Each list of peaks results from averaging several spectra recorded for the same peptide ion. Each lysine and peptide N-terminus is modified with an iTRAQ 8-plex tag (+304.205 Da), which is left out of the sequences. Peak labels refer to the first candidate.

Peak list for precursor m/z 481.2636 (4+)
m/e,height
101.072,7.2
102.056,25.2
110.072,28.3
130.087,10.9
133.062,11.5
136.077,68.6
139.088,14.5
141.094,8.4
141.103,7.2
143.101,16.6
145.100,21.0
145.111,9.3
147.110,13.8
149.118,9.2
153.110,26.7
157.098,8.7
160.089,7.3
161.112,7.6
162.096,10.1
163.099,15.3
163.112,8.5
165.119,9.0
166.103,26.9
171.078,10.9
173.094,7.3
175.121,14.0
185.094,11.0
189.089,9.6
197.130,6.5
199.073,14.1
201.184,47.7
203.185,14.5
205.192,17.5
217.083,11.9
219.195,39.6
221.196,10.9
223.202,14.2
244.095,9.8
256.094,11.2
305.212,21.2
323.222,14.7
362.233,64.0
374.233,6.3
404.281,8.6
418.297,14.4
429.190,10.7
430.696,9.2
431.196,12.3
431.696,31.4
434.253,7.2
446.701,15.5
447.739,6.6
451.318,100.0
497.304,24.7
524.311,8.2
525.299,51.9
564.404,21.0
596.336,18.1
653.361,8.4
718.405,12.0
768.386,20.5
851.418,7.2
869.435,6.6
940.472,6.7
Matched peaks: 102.06 E immonium, 136.08 Y immonium, 244.10 int(AGD), 305.21 whole tag, 362.23 b(1), 451.32 y(1), 497.30 a(2), 525.30 b(2), 564.40 y(2), 596.34 b(3), 653.36 b(4), 768.39 b(5), 851.42 b(6)-18, 869.44 b(6), 940.47 b(7)
Putative peptide: GYAGDTATTSEIK (0.99)
Modified residues: only the fixed ones | Molecular formula: C69[13C]14H136N20[15N]2O29 | Intensity explained: 40% | Bonds covered: 9 of 12 | Order not fixed by the main ion series: T8-E11

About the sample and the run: The analysed material came from Escherichia coli. Frag. method: HCD.